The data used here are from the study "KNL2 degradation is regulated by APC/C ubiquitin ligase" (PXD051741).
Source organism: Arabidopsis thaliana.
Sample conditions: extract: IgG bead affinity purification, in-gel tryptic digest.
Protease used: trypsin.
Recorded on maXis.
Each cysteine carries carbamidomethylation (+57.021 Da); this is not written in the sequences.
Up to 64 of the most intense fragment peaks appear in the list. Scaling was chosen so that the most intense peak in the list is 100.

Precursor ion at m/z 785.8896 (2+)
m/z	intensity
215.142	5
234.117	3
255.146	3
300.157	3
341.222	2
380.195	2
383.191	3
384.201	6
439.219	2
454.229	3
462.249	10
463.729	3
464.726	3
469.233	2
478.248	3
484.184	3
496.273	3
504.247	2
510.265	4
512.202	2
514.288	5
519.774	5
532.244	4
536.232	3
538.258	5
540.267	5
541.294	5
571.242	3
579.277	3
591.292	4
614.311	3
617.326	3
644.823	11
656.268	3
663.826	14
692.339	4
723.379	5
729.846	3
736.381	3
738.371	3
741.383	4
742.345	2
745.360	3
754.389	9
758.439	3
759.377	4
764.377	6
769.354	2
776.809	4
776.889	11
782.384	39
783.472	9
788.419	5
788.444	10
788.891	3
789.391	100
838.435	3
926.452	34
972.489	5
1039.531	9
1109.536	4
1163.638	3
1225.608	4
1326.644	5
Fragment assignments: 462.25: y4; 591.29: y5; 692.34: y6; 789.39: y7; 926.45: y8; 463.73: y8 2+; 1039.53: y9; 1225.61: y11; 1326.64: y12; 663.83: y12 2+; 532.24: b5; 782.38: b7; 1109.54: b10; 764.38: b7-H2O; 504.25: a5; 754.39: a7; 776.89: precursor-H2O 2+; 300.16: internal GEL; 380.20: internal ELH
Match: LMTGELHPTEGMVR
Match confidence: firm
Other contenders: none
Modifications: none
Elemental formula: C66H111N19O21S2
Calculated monoisotopic mass: 1569.7643 Da
Mass error: +0.2 ppm
Share of listed intensity explained: 61%
Cleavages seen: 8 of 13
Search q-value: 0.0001
Species: Arabidopsis thaliana
Residues whose order the peaks leave open: L1-M2, G4-E5, G11-R14